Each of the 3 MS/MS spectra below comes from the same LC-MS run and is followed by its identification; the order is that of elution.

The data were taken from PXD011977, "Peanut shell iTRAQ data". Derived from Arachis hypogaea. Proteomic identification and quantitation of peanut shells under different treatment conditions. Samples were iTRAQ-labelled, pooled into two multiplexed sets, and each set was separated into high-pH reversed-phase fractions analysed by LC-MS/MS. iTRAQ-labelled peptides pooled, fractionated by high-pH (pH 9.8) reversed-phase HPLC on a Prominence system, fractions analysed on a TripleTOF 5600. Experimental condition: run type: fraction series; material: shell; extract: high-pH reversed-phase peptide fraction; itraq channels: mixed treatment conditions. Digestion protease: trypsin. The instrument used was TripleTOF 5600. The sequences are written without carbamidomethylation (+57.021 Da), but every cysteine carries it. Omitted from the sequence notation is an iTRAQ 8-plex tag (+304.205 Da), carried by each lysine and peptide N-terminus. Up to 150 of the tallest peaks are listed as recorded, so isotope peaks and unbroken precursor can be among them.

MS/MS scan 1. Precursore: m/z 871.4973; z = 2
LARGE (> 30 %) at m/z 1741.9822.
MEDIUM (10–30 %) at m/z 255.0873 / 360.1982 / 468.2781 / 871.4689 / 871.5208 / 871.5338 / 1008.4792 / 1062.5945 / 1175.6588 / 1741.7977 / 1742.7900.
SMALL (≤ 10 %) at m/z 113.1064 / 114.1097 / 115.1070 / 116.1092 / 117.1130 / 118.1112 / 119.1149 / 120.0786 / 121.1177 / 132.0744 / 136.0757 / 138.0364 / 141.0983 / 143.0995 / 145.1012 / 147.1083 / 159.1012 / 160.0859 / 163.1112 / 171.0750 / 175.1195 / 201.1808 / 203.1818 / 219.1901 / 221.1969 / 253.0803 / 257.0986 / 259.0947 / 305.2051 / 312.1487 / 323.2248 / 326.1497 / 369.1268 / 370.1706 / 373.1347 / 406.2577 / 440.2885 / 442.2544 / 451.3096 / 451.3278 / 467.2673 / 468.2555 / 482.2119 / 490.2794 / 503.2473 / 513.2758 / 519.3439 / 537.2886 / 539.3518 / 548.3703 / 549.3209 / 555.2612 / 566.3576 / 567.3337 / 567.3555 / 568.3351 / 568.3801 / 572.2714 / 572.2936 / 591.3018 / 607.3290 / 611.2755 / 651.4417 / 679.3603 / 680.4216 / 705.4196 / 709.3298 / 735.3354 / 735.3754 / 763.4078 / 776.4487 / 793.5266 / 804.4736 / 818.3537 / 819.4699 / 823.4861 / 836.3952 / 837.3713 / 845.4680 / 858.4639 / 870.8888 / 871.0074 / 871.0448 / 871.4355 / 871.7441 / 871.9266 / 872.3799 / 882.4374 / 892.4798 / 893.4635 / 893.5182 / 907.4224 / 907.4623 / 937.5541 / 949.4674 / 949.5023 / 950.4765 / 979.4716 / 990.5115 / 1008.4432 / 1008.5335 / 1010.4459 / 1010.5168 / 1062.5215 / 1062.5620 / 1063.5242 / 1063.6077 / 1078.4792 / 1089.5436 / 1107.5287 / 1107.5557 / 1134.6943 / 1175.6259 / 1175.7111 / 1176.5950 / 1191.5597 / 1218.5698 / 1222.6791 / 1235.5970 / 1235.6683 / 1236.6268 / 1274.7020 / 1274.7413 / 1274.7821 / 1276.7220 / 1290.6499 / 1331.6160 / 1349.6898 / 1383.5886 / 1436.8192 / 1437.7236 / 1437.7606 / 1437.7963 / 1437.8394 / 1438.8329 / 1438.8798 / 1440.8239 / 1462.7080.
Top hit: YVILGGGVAAGYAAR, probable, 90%
Intensity explained: 18% | Cleavages seen: 9 of 14 | Source protein: monodehydroascorbate reductase (NADH) (Ahy_A02g005596, A0A445E7N6) | Order not shown by the fragments: G6-V8, G11-A14
Matched peaks:
tag reporter: 113.1064
tag reporter: 114.1097
tag reporter: 115.1070
tag reporter: 116.1092
tag reporter: 117.1130
tag reporter: 118.1112
tag reporter: 119.1149
tag reporter: 121.1177
immonium Y: 136.0757
y1: 175.1195
a1: 440.2885
b1: 468.2781
y5: 537.2886
a2: 539.3518
b2: 567.3337
b2 iso1: 568.3351
y6-NH3: 591.3018
y7: 679.3603
b3: 680.4216
b4: 793.5266
y10: 892.4798
y11: 949.5023
y12: 1062.5620
b9: 1134.6943
y13: 1175.6588
y14: 1274.7020

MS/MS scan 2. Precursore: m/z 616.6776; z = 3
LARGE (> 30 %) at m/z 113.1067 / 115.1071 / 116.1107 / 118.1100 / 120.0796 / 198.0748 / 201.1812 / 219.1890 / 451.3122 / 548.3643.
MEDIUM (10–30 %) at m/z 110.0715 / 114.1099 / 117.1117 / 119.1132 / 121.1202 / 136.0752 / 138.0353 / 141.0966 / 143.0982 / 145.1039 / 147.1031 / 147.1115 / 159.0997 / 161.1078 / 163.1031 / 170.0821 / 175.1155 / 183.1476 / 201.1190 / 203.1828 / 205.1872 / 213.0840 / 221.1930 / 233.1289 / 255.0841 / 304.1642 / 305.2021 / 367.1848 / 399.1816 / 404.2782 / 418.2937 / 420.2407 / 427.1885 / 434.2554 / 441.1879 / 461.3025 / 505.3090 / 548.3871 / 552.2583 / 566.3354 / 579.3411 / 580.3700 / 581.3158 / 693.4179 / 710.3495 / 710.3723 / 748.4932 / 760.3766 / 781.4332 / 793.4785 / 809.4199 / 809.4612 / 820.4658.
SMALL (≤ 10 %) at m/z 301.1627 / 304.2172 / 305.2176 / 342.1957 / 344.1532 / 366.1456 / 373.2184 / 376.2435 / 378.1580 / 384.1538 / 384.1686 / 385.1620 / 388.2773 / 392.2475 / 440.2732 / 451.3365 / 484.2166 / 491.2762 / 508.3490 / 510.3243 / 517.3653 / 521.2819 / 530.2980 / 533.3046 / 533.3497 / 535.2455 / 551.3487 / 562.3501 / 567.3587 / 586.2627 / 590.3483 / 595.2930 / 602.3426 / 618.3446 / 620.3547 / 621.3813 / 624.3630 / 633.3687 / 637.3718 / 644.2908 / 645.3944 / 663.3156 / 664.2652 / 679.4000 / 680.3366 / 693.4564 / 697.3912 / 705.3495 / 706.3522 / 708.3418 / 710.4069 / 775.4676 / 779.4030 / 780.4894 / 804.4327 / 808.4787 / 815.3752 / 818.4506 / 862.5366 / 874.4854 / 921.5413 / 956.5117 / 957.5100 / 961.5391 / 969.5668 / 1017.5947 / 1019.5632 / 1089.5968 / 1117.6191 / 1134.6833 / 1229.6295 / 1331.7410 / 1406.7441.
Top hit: EFEVFVGGLDK, probable, 90%
Intensity explained: 26% | Cleavages seen: 8 of 10 | Order not shown by the fragments: G7-L9
Matched peaks:
tag reporter: 113.1067
tag reporter: 114.1099
tag reporter: 115.1071
tag reporter: 116.1107
tag reporter: 117.1117
tag reporter: 118.1100
tag reporter: 119.1132
tag reporter: 121.1202
b1: 434.2554
y1: 451.3122
y2: 566.3354
b2: 581.3158
b3: 710.3723
y5-H2O: 775.4676
a4: 781.4332
y5: 793.4785
b4: 809.4199
b5: 956.5117
b5 iso1: 957.5100

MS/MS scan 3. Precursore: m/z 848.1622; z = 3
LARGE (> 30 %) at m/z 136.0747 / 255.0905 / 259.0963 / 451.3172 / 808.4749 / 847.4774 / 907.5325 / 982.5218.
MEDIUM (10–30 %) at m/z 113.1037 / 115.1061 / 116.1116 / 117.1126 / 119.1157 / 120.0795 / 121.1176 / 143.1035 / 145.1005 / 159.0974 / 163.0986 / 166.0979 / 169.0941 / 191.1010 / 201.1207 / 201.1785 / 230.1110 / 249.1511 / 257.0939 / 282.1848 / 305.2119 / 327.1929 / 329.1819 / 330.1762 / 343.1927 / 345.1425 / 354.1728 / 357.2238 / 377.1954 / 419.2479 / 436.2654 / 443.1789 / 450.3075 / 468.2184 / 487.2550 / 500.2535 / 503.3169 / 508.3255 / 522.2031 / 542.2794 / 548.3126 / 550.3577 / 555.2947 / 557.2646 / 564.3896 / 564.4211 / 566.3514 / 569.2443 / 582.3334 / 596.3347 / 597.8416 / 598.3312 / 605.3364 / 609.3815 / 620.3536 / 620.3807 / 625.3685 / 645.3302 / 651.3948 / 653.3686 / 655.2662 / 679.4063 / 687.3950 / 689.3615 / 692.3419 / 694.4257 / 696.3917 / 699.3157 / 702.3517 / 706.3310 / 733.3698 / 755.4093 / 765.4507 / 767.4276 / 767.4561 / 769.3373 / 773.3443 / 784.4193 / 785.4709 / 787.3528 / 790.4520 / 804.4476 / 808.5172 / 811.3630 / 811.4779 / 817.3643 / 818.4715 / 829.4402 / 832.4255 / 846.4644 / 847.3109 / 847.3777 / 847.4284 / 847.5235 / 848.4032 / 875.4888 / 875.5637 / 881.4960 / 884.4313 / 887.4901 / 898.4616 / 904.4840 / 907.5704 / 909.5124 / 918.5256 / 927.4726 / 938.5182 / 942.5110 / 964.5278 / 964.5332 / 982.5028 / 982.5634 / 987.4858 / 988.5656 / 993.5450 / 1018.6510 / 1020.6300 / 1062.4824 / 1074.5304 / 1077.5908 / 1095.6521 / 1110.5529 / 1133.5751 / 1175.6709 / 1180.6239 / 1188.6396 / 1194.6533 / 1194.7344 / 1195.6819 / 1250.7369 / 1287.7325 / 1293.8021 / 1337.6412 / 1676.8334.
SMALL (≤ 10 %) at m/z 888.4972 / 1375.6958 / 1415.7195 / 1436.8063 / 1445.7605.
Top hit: MIAFNTLVVTQLVEDIK, confident, 99%
Intensity explained: 19% | Cleavages seen: 9 of 16 | Order not shown by the fragments: M1-A3, L7-V9, T10-Q11, E14-I16
Matched peaks:
tag reporter: 113.1037
tag reporter: 115.1061
tag reporter: 116.1116
tag reporter: 117.1126
tag reporter: 119.1157
tag reporter: 121.1176
whole tag: 305.2119
y1: 451.3172
b3: 620.3807
y8++: 625.3685
b4: 767.4561
y4-H2O: 790.4520
y4: 808.4749
b5: 881.4960
y5: 907.5325
b6-H2O: 964.5278
b6: 982.5218
y15-H2O++: 988.5656
y6: 1020.6300
b7-H2O: 1077.5908